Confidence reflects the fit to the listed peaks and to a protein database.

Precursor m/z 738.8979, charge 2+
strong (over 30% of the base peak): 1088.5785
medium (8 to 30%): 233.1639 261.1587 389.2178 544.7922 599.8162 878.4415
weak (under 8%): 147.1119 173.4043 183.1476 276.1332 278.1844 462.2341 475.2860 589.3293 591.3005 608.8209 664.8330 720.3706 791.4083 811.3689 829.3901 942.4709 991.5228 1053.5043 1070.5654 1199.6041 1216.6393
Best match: IFQPLSAMNSQIK
Certainty: 99%
Chemical formula: C66H109N17O19S; Monoisotopic mass: 1475.7806 Da; Error: +0.4 ppm; Explained intensity: 91%; Bond coverage: 9 of 12; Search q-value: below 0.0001; Protein's organism: Ferrimicrobium acidiphilum
Annotated peaks: 147.1119 -> y1, 233.1639 -> a2, 261.1587 -> b2, 276.1332 -> internal FQ, 389.2178 -> b3, 475.2860 -> y4, 544.7922 -> y10++, 589.3293 -> y5, 599.8162 -> y11-H2O++, 608.8209 -> y11++, 720.3706 -> y6, 791.4083 -> y7, 878.4415 -> y8, 991.5228 -> y9, 1070.5654 -> y10-H2O, 1088.5785 -> y10, 1216.6393 -> y11

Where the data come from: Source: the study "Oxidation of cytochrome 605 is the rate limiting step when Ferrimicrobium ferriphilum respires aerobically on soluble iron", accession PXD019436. The sample was obtained from Ferrimicrobium acidiphilum DSM 19497. The study asks which respiratory proteins let the acidophilic actinobacterium Ferrimicrobium acidiphilum oxidise extracellular ferrous iron, combining in situ absorbance kinetics on intact cells with genomic and proteomic analysis. For the proteome, a single cell pellet was digested and fractionated offline into 12 fractions, each analysed by LC-MS/MS. Sample details: strain: DSM 19497; material: cells. The peptides result from digestion with trypsin. These are HCD spectra acquired on Orbitrap Fusion.